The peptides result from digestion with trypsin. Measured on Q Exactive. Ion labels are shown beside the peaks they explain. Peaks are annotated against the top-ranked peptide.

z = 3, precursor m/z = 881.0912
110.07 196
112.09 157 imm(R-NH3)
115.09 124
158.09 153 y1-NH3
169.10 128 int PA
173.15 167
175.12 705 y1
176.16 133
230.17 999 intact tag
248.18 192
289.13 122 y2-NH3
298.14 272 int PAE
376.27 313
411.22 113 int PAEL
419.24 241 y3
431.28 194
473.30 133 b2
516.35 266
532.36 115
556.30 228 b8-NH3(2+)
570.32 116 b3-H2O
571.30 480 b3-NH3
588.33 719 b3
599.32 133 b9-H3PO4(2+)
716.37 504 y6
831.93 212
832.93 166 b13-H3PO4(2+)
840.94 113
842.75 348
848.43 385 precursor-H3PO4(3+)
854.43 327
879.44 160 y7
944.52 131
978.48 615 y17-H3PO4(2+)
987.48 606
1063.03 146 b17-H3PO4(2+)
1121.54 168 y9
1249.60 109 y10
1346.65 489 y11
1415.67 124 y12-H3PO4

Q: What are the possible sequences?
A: (tmt)-SRDPGMVRS(ph)PQNQYPAELMR
Chance of being right: 0.99
Alternative assignments: none found

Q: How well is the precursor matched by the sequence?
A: Calc. m/z 881.0908, error +0.5 ppm.

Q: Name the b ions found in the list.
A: b2 and b3.

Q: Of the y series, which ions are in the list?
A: y1, y3, y6, y7, y9, y10 and y11.